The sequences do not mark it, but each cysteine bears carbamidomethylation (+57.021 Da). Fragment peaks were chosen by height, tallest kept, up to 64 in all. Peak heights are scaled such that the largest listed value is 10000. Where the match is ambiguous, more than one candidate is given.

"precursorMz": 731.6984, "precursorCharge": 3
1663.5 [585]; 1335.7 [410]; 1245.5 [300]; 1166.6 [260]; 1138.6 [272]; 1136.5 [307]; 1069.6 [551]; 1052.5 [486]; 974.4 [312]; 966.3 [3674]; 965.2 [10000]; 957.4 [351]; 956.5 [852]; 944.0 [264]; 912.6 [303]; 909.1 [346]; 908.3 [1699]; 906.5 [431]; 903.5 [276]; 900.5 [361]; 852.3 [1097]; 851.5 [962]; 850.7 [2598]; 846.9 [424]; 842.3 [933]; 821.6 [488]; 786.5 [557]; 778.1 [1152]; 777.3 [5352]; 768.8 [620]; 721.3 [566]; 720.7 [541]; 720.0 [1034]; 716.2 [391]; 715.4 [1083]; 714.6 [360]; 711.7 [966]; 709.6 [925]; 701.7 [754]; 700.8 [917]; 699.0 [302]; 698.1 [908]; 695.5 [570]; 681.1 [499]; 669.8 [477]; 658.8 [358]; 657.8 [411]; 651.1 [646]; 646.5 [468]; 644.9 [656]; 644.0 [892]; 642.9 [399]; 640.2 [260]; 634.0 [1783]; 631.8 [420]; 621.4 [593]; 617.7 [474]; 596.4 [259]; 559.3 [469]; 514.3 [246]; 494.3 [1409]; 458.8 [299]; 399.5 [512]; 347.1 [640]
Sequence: TYNDFGTQAHTGQLQSIRR, probability 99%
Elemental formula: C93H145N31O31 | Theoretical neutral mass: 2192.0723 Da | Matched intensity: 48% | From protein: Beta-crystallin A2 (Cryba2, F7ET28) | Position in protein: 176-194 | Measured neutral mass: 2192.073 Da | Residues the ladder does not order: T1-Y2, G6-Q8, A9-G12, L14-R19
Peak annotations: 494.3 -> b4, 514.3 -> y4-NH3, 559.3 -> b10-H2O++, 634.0 -> y11++, 644.0 -> y17+++, 711.7 -> b13++, 777.3 -> y14++, 842.3 -> y15-NH3++, 850.7 -> y15++, 900.5 -> y7, 908.3 -> y16++, 956.5 -> y17-NH3++ or y17-H2O++, 965.2 -> y17++

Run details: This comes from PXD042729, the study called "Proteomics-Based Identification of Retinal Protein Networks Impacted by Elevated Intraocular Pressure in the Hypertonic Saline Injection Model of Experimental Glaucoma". Organism: Rattus norvegicus. Sample conditions: strain: Brown Norway; material: retina. enzyme=trypsin. The measurements were made on LTQ Orbitrap Velos. Fragments were measured at unit resolution, so match them within 0.5 m/z.